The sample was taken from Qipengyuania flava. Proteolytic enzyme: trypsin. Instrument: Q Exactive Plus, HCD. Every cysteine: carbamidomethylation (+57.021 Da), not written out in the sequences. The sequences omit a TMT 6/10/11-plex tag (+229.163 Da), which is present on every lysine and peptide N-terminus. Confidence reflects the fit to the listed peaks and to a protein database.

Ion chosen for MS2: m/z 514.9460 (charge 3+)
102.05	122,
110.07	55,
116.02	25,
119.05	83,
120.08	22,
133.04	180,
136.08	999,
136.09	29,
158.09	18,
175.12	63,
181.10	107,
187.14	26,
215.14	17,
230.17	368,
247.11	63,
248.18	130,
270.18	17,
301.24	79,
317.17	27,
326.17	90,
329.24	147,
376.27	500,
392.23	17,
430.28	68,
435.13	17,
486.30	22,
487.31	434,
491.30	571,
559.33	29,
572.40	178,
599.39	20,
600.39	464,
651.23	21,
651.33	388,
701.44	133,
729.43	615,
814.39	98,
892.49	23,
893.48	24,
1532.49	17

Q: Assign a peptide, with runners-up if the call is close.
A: VTGLEYCDK - 99%

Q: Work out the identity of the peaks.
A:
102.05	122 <imm(E)>,
110.07	55 <unknown>,
116.02	25 <unknown>,
119.05	83 <unknown>,
120.08	22 <unknown>,
133.04	180 <imm(C(cam))>,
136.08	999 <imm(Y)>,
136.09	29 <unknown>,
158.09	18 <unknown>,
175.12	63 <unknown>,
181.10	107 <unknown>,
187.14	26 <unknown>,
215.14	17 <unknown>,
230.17	368 <intact tag>,
247.11	63 <unknown>,
248.18	130 <unknown>,
270.18	17 <unknown>,
301.24	79 <a1>,
317.17	27 <y3-18^2+>,
326.17	90 <y3^2+>,
329.24	147 <b1>,
376.27	500 <y1>,
392.23	17 <unknown>,
430.28	68 <b2>,
435.13	17 <unknown>,
486.30	22 <unknown>,
487.31	434 <b3>,
491.30	571 <y2>,
559.33	29 <unknown>,
572.40	178 <a4>,
599.39	20 <unknown>,
600.39	464 <b4>,
651.23	21 <unknown>,
651.33	388 <y3>,
701.44	133 <a5>,
729.43	615 <b5>,
814.39	98 <y4>,
892.49	23 <b6>,
893.48	24 <unknown>,
1532.49	17 <unknown>

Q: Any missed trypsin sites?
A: No, none.